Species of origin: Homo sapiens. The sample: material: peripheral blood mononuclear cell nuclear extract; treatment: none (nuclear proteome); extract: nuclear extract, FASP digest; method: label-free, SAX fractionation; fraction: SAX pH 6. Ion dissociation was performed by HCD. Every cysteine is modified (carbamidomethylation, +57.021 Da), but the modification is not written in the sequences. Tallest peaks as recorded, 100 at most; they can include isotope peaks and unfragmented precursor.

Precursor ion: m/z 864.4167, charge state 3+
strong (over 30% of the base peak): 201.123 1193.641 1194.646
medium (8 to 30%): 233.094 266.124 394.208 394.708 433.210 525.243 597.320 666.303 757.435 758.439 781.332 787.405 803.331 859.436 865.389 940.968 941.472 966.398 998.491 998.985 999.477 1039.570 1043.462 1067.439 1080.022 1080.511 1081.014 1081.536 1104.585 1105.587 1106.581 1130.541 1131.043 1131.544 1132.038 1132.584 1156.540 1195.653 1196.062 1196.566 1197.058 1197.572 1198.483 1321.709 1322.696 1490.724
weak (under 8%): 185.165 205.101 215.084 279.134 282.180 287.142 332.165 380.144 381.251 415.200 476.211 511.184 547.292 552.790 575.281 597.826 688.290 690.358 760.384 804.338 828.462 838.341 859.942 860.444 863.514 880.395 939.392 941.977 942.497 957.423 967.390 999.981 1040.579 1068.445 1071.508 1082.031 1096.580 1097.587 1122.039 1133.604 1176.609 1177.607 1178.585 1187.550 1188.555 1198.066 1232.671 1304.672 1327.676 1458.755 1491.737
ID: SLMTYDYSTAHQPGPNAPLSWVR 0.99
Cleavages seen: 15 of 22; Observed mass: 2590.228 Da; Stretches of unproven order: S1-L2, S8-A10, P18-L19, S20-R23
Fragment matches: y4 (547.292) | y6 (757.435) | y7 (828.462) | y8 (942.497) | y9 (1039.570) | y10 (1096.580) | y11 (1193.641) | y11²⁺ (597.320) | y12 (1321.709) | y13 (1458.755) | y16²⁺ (859.436) | y17²⁺ (940.968) | y18²⁺ (998.491) | y19²⁺ (1080.022) | y20²⁺ (1130.541) | y21²⁺ (1196.062) | b2 (201.123) | b3 (332.165) | b4 (433.210) | y11-NH3 (1176.609) | y12-NH3 (1304.672) | y19-NH3²⁺ (1071.508) | y20-NH3²⁺ (1122.039) | y21-NH3²⁺ (1187.550) | b4-H2O (415.200) | b18-H2O²⁺ (957.423) | int. MT-CO (205.101) | int. MT-H2O (215.084) | int. MT (233.094) | int. HQ (266.124) | int. APL (282.180) | int. TYD (380.144) | int. MTYD (511.184) | y11²⁺ 13C (597.826) | y6 13C (758.439) | y16²⁺ 13C (859.942) | y16²⁺ 13C2 (860.444) | y17²⁺ 13C (941.472) | y17²⁺ 13C2 (941.977) | y18²⁺ 13C (998.985) | y9 13C (1040.579) | y10 13C (1097.587) | y20²⁺ 13C (1131.043) | y20²⁺ 13C2 (1131.544) | y20²⁺ 13C3 (1132.038) | y11-NH3 13C (1177.607) | y11 13C (1194.646) | y11 13C2 (1195.653) | y21²⁺ 13C (1196.566) | y21²⁺ 13C2 (1197.058)